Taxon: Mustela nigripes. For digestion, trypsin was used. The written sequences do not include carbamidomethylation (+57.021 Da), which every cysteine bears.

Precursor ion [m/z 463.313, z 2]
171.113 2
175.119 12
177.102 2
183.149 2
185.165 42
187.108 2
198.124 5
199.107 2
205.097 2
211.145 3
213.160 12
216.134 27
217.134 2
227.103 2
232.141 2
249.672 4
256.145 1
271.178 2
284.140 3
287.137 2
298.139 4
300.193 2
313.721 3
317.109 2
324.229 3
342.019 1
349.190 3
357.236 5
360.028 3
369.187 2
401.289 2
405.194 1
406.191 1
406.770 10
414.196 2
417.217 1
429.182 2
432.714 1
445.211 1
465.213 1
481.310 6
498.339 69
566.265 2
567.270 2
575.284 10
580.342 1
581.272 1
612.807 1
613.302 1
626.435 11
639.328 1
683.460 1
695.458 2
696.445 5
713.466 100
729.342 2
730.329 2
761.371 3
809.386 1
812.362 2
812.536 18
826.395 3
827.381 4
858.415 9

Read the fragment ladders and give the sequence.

From precursor m/z 463.313 and charge 2+, the neutral mass comes to 924.611 Da.

The y-ion series, read from the C-terminus, with a start of 19.018 (water plus a proton):
y1 175.119: +156.101 = R
y3 401.289: +226.170 = a mass that would fit L/I + L/I
y4 498.339: +97.050 = P
y5 626.435: +128.096 = K
y6 713.466: +87.031 = S
y7 812.536: +99.070 = V
Gap between the last y ion and the whole peptide (MH+): 113.08 = L/I

Reading the b ions from the N-terminus, with a proton (1.007) as the start:
b2 213.160: +212.153 = a gap that fits L/I + V (order open)
b3 300.193: +87.033 = S

Combined: LVSKP[226.170 Da]R. These steps give only the mass of each gap. Leu and Ile weigh the same, so both are written L.

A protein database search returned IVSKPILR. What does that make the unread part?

IL accounts for the 226.170 gap (calc. 226.168).
Whole peptide: calculated 924.612 Da, measured 924.611.

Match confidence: almost certain, 99%
Peak annotations: 175.119: y1 | 183.149: internal PI-CO | 185.165: a2 | 187.108: internal VS | 198.124: internal SK-H2O | 211.145: internal PI | 213.160: b2 | 216.134: internal SK | 249.672: y4++ | 271.178: y2-NH3 | 300.193: b3 | 313.721: y5++ | 324.229: internal PIL | 357.236: y6++ | 401.289: y3 | 406.770: y7++ | 481.310: y4-NH3 | 498.339: y4 | 626.435: y5 | 695.458: y6-H2O | 696.445: y6-NH3 | 713.466: y6 | 812.536: y7